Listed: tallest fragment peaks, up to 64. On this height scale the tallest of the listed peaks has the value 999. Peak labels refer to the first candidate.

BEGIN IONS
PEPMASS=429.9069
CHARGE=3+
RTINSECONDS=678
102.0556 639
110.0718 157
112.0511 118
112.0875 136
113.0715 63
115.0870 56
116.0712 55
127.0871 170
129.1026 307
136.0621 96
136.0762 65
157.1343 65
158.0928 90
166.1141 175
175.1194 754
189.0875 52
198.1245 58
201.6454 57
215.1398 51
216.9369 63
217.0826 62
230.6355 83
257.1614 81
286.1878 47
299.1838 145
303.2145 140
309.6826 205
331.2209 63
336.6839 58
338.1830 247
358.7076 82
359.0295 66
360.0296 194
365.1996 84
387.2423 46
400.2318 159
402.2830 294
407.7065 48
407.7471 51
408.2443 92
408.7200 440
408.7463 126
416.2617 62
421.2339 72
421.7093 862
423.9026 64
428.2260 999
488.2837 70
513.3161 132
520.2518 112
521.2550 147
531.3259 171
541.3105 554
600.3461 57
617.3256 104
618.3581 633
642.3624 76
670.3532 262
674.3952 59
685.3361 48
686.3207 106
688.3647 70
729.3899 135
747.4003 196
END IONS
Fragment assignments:
y1: 175.12
y2: 303.21
y3: 402.28
y3 2+: 201.65
y4: 531.33
y5: 618.36
y5 2+: 309.68
y6: 747.40
b3: 299.18
b4: 428.23
b5: 541.31
b6: 670.35
y1-NH3: 158.09
y2-NH3: 286.19
y4-H2O: 513.32
y4-H2O 2+: 257.16
y5-H2O: 600.35
y6-H2O: 729.39
y6-H2O 2+: 365.20
a4: 400.23
a6: 642.36
prec-H2O 3+: 423.90
int(ES-CO): 189.09
int(ES): 217.08
immonium E: 102.06
immonium R-NH3: 112.09
Sequence: RAAELESEVKR, 99%
PTMs: none | Error: +3.6 ppm | Bonds covered: 8 of 10 | From protein: LysM domain-containing protein (NITINOP_2059, A0A0S4KRR2) | Location: 66-76 | Observed mass: 1286.699 Da | Stretches of unproven order: R1-A3

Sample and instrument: Sample from Candidatus Nitrospira inopinata. enzyme=trypsin. MS/MS on Q Exactive HF, fragmentation by HCD.